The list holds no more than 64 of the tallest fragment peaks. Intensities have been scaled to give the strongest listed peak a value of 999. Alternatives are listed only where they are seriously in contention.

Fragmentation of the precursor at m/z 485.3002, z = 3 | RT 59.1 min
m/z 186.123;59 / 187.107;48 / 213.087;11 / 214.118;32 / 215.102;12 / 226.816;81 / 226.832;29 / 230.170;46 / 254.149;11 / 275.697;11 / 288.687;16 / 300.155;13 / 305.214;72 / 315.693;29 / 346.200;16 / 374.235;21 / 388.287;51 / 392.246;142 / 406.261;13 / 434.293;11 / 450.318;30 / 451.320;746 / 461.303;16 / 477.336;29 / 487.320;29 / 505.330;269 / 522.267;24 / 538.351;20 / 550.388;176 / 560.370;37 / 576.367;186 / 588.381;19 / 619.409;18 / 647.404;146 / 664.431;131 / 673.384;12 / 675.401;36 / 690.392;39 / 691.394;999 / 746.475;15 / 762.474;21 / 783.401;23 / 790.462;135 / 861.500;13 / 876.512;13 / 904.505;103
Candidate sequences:
#1 [TMTpro]-SLADVNVK[TMTpro], secure
Calculated monoisotopic mass: 1452.8797 Da
Matched intensity: 85%
Cleavages seen: 7 of 7
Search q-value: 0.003
Observed mass: 1452.879 Da
Stretches of unproven order: none
Labelled peaks: 186.12 is int(VN-CO); 187.11 is int(DV-CO); 214.12 is int(VN); 215.10 is int(DV); 275.70 is y2++; 300.16 is int(LAD); 305.21 is whole tag; 392.25 is b1; 434.29 is y1-NH3; 451.32 is y1; 477.34 is a2; 487.32 is b2-H2O; 505.33 is b2; 550.39 is y2; 576.37 is b3; 647.40 is y3-NH3; 664.43 is y3; 673.38 is b4-H2O; 691.39 is b4; 746.48 is y4-NH3; 790.46 is b5; 861.50 is y5-NH3; 876.51 is a6; 904.51 is b6

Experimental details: Cleaved with trypsin. Note that the instrument was Orbitrap Fusion Lumos.